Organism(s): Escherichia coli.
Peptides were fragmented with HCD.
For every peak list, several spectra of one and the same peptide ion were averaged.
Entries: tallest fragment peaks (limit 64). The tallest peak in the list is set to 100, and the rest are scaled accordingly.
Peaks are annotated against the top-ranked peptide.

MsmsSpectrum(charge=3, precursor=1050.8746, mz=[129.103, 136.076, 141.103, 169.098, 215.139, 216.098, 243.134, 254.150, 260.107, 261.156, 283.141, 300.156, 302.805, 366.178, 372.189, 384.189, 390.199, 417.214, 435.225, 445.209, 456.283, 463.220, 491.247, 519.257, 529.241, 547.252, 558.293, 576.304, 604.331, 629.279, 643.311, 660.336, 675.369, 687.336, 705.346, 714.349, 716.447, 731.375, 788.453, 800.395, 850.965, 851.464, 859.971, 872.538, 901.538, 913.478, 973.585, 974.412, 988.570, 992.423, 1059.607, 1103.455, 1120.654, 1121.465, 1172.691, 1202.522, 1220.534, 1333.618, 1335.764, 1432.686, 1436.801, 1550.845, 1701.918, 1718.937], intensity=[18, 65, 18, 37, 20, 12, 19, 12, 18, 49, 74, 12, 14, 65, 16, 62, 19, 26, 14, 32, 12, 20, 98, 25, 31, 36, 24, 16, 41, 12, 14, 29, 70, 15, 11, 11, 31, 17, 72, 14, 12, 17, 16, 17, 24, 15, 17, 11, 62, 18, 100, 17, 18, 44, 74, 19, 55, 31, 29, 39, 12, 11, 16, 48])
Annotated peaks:
y2 +NK	261.156
y3 +E	390.199
y4 +T	491.247
y5 +I	604.331
y6 +A	675.369
y7 +L	788.453
y8 +I	901.538
y9 +S	988.570
y10 +A	1059.607
y11 +I	1172.691
y12 +Y	1335.764
y13 +T	1436.801
y14 +N	1550.845
y16 +PA	1718.937
y16^2+	859.971
b2 +EL	243.134
b3 +G	300.156
b4 +Y	463.220
b5 +L	576.304
b6 +E	705.346
b9 +DGD	992.423
b10 +E	1121.465
b11 +V	1220.534
b12 +L	1333.618
b13 +V	1432.686
y1-H2O	129.103
y3-H2O	372.189
y16-NH3	1701.918
y16-H2O^2+	850.965
y16-NH3^2+	851.464
b4-H2O	445.209
b5-H2O	558.293
b6-H2O	687.336
b9-H2O	974.412
b10-H2O	1103.455
b11-H2O	1202.522
a2	215.139
a4	435.225
int(PA-CO)	141.103
int(PA)	169.098
int(NT)	216.098
int(PAN)	283.141
int(PANT)	384.189
int(PANTY)	547.252
int(PANTYI)	660.336
Imm-Y	136.076
Rank 1: ELGYLEDGDEVLVPANTYIASILAITENK
ID confidence: 0.99
Modified residues: none; Theoretical neutral mass: 3149.6020 Da; Bond coverage: 23 of 28; Order not fixed by the main ion series: E1-L2, D7-D9, P14-A15, N28-K29